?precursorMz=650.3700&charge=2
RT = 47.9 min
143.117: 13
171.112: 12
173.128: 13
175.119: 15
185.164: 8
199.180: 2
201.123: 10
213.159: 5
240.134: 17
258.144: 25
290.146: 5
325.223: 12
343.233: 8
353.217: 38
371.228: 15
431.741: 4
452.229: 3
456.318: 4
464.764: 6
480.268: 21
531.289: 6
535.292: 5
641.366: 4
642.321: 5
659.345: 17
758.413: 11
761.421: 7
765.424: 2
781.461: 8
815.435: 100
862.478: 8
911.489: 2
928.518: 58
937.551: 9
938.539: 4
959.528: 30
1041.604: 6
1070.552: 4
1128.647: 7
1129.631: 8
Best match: GLSIIGVQQIDR at M+1 (prob. 0.90)
Molecular formula: C56H99N17O18; Backbone bonds with an ion: 9 of 11; Stretches of unproven order: G1-L2, Q9-I10
Fragment assignments:
143.117: 13 [a2]
171.112: 12 [b2]
173.128: 13 [internal LS-CO]
175.119: 15 [y1]
185.164: 8 [?]
199.180: 2 [?]
201.123: 10 [internal LS]
213.159: 5 [?]
240.134: 17 [b3-H2O]
258.144: 25 [b3]
290.146: 5 [y2]
325.223: 12 [?]
343.233: 8 [a4]
353.217: 38 [b4-H2O]
371.228: 15 [b4]
431.741: 4 [?]
452.229: 3 [?]
456.318: 4 [?]
464.764: 6 [y8++]
480.268: 21 [?]
531.289: 6 [y4]
535.292: 5 [?]
641.366: 4 [prec-NH3++]
642.321: 5 [y5-NH3]
659.345: 17 [y5]
758.413: 11 [y6]
761.421: 7 [?]
765.424: 2 [?]
781.461: 8 [?]
815.435: 100 [y7]
862.478: 8 [?]
911.489: 2 [y8-NH3]
928.518: 58 [y8]
937.551: 9 [?]
938.539: 4 [?]
959.528: 30 [?]
1041.604: 6 [y9]
1070.552: 4 [?]
1128.647: 7 [?]
1129.631: 8 [?]

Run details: Origin (species): Homo sapiens. Digestion: trypsin. MS/MS fragmentation: HCD.